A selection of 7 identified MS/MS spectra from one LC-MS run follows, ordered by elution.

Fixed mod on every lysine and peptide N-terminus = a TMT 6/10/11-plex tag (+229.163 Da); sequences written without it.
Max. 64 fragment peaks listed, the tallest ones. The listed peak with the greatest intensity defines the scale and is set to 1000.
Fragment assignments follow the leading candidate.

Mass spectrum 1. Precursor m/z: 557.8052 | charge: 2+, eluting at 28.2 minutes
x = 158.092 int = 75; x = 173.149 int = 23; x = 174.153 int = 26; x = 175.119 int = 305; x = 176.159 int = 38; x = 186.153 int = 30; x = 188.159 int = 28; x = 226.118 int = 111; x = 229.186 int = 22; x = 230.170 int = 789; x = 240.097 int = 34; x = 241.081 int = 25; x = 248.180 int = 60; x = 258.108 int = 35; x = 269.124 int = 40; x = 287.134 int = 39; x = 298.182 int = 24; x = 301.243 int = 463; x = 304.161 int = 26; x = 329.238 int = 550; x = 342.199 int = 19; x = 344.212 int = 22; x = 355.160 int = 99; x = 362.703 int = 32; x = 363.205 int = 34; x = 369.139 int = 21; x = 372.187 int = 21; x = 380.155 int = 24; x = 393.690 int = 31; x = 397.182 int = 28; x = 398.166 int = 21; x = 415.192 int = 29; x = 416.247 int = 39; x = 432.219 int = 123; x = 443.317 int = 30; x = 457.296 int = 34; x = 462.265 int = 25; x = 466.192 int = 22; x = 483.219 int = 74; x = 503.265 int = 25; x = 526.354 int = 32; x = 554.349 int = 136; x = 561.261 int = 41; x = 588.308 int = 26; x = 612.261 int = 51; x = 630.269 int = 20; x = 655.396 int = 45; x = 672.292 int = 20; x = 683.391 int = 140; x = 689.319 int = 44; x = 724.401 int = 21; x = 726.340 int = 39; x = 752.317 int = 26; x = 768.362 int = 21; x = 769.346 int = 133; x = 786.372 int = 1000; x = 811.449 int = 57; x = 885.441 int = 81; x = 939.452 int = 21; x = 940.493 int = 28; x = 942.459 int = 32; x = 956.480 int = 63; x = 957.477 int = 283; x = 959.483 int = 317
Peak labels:
y1	175.119
y2	304.161
y3	432.219
y4	561.261
y5	689.319
y6	786.372
y6++	393.690
b1	329.238
b3	554.349
b4	683.391
b5	811.449
b6	940.493
y1-NH3	158.092
y2-NH3	287.134
y3-NH3	415.192
y5-NH3	672.292
y6-H2O	768.362
y6-NH3	769.346
a1	301.243
a3	526.354
a4	655.396
internal PQ	226.118
internal QE-H2O	240.097
internal QE	258.108
internal PQE	355.160
internal PQEQ	483.219
internal PQEQE	612.261
tag ion	230.170
Peptide: VPQEQER - 99%
Backbone bonds with an ion: 6 of 6

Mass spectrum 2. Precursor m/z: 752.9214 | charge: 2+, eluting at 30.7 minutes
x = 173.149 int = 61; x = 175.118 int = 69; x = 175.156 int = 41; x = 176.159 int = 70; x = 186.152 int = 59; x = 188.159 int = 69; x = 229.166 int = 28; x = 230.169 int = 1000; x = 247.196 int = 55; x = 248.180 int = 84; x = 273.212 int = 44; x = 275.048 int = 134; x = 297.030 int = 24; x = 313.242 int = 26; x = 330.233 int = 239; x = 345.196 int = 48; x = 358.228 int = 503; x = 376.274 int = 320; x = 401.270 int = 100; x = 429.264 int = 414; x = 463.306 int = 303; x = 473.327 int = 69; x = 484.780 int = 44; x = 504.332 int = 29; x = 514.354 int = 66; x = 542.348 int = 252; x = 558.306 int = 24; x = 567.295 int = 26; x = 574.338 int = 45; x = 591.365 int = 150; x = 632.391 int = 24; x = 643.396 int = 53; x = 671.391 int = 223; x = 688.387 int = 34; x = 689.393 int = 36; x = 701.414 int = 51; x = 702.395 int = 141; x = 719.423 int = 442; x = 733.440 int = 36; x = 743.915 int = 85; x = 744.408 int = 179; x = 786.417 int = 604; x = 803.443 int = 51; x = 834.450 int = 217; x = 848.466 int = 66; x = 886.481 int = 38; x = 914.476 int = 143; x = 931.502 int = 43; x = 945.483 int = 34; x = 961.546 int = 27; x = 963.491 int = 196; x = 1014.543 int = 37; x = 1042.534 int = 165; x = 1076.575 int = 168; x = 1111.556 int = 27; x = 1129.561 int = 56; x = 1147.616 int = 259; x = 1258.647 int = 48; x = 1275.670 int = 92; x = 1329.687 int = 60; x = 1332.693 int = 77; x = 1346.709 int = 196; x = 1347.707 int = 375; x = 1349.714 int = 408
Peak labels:
y1	376.274
y2	463.306
y3	591.365
y4	719.423
y5	834.450
y6	963.491
y7	1076.575
y8	1147.616
b1	358.228
b2	429.264
b3	542.348
b4	671.391
b5	786.417
b6	914.476
b7	1042.534
b8	1129.561
y3-NH3	574.338
y4-H2O	701.414
y4-NH3	702.395
y6-H2O	945.483
b8-H2O	1111.556
a1	330.233
a2	401.270
a3	514.354
a4	643.396
a6	886.481
a7	1014.543
p-H2O++	743.915
p-NH3++	744.408
tag ion	230.169
Peptide: QALEDQQSK - 99%
Backbone bonds with an ion: 8 of 8
From protein: Cytochrome P450 4d8 (Cyp4d8, Q9VS79)

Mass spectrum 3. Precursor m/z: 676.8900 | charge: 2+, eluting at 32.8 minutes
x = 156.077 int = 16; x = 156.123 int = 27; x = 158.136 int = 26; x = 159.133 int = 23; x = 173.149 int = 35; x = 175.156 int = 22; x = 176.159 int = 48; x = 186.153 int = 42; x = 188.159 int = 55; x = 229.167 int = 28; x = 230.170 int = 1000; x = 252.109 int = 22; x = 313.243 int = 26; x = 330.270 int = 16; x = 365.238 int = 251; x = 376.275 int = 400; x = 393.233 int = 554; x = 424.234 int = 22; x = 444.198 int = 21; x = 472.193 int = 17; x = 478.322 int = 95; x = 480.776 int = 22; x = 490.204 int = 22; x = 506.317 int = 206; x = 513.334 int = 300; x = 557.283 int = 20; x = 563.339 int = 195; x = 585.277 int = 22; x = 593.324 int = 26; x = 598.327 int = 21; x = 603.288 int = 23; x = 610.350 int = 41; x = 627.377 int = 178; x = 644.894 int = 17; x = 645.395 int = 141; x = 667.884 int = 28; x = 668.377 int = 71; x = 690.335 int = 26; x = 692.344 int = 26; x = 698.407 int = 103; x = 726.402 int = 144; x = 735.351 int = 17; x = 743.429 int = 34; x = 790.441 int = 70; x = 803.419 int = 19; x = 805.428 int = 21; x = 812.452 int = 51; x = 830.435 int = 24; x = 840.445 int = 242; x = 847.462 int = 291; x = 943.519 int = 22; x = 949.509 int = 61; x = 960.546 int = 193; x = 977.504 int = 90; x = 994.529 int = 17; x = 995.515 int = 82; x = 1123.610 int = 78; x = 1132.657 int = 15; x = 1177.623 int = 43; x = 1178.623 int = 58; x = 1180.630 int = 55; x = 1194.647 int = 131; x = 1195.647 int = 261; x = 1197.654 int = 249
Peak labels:
y1	376.275
y2	513.334
y3	627.377
y4	790.441
y5	847.462
y5++	424.234
y6	960.546
y6++	480.776
b1	393.233
b2	506.317
b3	563.339
b4	726.402
b5	840.445
b6	977.504
y3-NH3	610.350
y5-NH3	830.435
y6-NH3	943.519
a1	365.238
a2	478.322
a4	698.407
a5	812.452
a6	949.509
p-H2O++	667.884
p-NH3++	668.377
internal NH	252.109
internal GYNH	472.193
tag ion	230.170
Peptide: YIGYNHK - 99%
Backbone bonds with an ion: 6 of 6
From protein: BcDNA.GH08860 (Tps1, Q9Y119)

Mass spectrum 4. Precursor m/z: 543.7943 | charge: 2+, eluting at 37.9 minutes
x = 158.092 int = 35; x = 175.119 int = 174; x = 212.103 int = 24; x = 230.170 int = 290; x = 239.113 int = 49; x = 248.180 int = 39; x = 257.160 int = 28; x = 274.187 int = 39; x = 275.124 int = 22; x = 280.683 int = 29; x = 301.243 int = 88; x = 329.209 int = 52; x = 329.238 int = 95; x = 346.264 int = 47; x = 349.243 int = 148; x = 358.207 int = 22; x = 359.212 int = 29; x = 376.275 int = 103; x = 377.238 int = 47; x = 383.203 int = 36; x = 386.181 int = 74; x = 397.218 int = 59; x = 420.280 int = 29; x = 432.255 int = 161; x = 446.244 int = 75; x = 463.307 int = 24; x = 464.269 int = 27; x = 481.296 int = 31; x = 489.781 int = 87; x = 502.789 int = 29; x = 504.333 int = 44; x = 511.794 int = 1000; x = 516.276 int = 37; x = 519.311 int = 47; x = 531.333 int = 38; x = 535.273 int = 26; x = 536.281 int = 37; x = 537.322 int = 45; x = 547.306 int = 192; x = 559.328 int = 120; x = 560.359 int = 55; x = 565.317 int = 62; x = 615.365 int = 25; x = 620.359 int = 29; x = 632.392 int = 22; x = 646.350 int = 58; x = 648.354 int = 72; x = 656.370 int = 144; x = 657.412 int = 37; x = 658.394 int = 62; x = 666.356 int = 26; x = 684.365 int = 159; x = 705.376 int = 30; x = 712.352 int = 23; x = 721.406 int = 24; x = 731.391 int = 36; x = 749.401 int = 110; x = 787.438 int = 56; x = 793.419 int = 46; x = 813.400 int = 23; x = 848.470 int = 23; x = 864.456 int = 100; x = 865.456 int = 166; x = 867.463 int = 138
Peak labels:
y1	175.119
y2	274.187
b1	377.238
b2	464.269
b3	565.317
b4	712.352
b5	813.400
y1-NH3	158.092
y2-NH3	257.160
y3-NH3	358.207
y6-CH4SO	646.350
b3-H2O	547.306
b4-CH4SO	648.354
b5-CH4SO	749.401
b6-CH4SO	848.470
a1	349.243
a3	537.322
p-CH4SO++	511.794
tag ion	230.170
Peptide: FSTM[Oxidation]TVR - 99%
Backbone bonds with an ion: 6 of 6
From protein: Titin (sls, Q9I7U4)
Likely also present: ESIVEPNQQK, charge 3, m/z 543.98; its peaks: y1 376.275, b2 446.244, y2 504.333, b3 559.328, y3 632.392, b4 658.394, b5 787.438

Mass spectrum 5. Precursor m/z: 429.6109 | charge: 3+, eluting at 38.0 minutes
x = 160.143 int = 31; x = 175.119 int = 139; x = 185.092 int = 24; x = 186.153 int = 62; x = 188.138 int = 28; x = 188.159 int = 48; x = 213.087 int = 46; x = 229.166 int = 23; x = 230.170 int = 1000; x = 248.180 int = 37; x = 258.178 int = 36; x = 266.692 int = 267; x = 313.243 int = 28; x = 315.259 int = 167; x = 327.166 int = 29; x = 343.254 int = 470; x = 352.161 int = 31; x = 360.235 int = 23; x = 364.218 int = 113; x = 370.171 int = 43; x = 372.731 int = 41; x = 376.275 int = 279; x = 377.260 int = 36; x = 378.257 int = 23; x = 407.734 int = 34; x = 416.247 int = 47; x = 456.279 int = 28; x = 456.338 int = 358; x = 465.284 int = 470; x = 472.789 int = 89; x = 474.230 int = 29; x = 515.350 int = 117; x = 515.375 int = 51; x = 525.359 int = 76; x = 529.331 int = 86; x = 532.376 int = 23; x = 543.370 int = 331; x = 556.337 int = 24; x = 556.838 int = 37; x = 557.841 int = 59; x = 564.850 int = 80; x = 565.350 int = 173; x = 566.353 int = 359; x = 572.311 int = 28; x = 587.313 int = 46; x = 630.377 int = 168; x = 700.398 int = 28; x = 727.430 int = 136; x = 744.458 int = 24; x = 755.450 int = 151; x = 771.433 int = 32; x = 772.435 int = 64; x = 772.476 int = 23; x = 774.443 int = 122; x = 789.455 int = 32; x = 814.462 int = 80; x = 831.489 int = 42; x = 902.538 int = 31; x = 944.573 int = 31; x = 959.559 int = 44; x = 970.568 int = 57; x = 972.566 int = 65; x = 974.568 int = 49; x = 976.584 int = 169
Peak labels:
y1	376.275
y2	532.376
y2++	266.692
y4	744.458
y4++	372.731
y5	831.489
y5++	416.247
y6	944.573
y6++	472.789
b1	343.254
b2	456.338
b3	543.370
b5	755.450
b6++	456.279
y2-NH3	515.350
y2-NH3++	258.178
y3-NH3	630.377
y4-NH3	727.430
y4-NH3++	364.218
y5-NH3	814.462
y5-NH3++	407.734
b3-H2O	525.359
a1	315.259
a3	515.375
internal SP	185.092
internal PD	213.087
tag ion	230.170
Peptide: LISPDRK - 98%
Backbone bonds with an ion: 5 of 6
From protein: FI17814p1 (plx, E1JJ52)

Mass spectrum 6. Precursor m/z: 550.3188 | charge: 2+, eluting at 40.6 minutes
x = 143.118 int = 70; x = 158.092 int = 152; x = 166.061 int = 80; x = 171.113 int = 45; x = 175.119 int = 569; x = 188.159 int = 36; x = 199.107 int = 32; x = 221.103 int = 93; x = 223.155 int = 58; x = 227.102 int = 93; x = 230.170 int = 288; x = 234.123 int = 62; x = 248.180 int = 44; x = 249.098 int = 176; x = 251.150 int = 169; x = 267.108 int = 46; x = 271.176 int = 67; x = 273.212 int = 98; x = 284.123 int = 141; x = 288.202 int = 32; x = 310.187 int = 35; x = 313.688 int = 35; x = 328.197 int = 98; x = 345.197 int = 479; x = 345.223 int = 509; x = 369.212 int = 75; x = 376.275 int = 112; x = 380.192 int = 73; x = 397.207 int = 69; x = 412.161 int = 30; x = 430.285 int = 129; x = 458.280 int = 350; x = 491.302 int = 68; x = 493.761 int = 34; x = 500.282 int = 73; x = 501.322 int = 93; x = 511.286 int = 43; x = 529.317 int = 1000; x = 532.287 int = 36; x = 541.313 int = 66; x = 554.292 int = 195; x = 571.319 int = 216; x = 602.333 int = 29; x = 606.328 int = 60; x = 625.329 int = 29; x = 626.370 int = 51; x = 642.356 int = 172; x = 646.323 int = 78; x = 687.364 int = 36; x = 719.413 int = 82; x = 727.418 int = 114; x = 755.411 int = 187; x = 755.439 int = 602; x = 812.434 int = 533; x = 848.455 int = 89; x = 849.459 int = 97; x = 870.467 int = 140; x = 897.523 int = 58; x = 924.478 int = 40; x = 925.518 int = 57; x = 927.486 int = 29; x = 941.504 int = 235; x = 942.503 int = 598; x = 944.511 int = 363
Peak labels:
y1	175.119
y2	288.202
y3	345.223
y5	571.319
y6	642.356
y7	755.439
b1	345.197
b2	458.280
b3	529.317
b4	626.370
b5	755.411
b6	812.434
b7	925.518
y1-NH3	158.092
y2-NH3	271.176
y3-NH3	328.197
y5-NH3	554.292
y6-NH3	625.329
a2	430.285
a3	501.322
a5	727.418
a7	897.523
p-H2O++	541.313
internal GI-CO	143.118
internal GI	171.113
internal PE-CO	199.107
internal PE	227.102
internal PEG	284.123
internal PEGI	397.207
tag ion	230.170
Peptide: DLAPEGIR - 99%
Backbone bonds with an ion: 7 of 7
From protein: Dehydrogenase/reductase 4 (Dhrs4, Q9VRJ4)

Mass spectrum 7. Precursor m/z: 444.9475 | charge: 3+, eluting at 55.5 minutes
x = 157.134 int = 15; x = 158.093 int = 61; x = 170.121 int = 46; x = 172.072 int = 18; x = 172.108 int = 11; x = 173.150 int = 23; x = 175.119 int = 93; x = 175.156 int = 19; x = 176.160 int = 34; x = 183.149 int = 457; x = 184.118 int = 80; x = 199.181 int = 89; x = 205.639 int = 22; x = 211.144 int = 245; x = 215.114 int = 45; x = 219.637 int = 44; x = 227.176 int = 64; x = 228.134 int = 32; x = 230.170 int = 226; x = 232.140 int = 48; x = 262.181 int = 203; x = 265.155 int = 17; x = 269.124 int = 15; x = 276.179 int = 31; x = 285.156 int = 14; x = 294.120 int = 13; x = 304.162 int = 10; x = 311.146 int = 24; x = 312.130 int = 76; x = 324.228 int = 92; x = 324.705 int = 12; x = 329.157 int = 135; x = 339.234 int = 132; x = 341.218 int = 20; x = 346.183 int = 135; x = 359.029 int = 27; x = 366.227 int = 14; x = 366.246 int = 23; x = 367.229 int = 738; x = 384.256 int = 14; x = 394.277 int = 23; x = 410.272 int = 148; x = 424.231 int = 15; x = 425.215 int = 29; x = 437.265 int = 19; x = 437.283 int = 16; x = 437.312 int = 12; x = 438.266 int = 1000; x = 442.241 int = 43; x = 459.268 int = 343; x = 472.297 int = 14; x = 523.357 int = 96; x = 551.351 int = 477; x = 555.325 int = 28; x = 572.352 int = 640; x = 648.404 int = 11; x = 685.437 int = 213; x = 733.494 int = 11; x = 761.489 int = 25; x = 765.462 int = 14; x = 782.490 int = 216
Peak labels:
y1	175.119
y2	232.140
y3	346.183
y4	459.268
y5	572.352
y6	685.437
y7	782.490
b1	367.229
b1++	184.118
b2	438.266
b2++	219.637
b3	551.351
b3++	276.179
b4	648.404
b4++	324.705
b5	761.489
y1-NH3	158.093
y2-NH3	215.114
y3-NH3	329.157
y4-NH3	442.241
y5-NH3	555.325
y7-NH3	765.462
a1	339.234
a2	410.272
a3	523.357
a5	733.494
internal NG	172.072
internal IP-CO	183.149
internal II-CO	199.181
internal IP	211.144
internal II	227.176
internal IN	228.134
internal ING	285.156
internal IPI	324.228
internal IIN	341.218
internal IPII	437.312
tag ion	230.170
Peptide: HAIPIIINGR - 99%
Backbone bonds with an ion: 9 of 9

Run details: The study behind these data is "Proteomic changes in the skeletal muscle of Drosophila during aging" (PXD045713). The biological source of the sample is Drosophila melanogaster. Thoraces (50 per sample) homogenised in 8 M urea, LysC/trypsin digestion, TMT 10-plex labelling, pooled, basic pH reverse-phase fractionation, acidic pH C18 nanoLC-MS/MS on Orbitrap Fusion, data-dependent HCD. The sample: run type: fraction series; strain: w1118; material: thorax (skeletal muscle), male; mixed conditions: age 1 week and 8 weeks; fraction: 5. The sample was digested using trypsin. The instrument was Orbitrap Fusion, and the fragmentation method was HCD.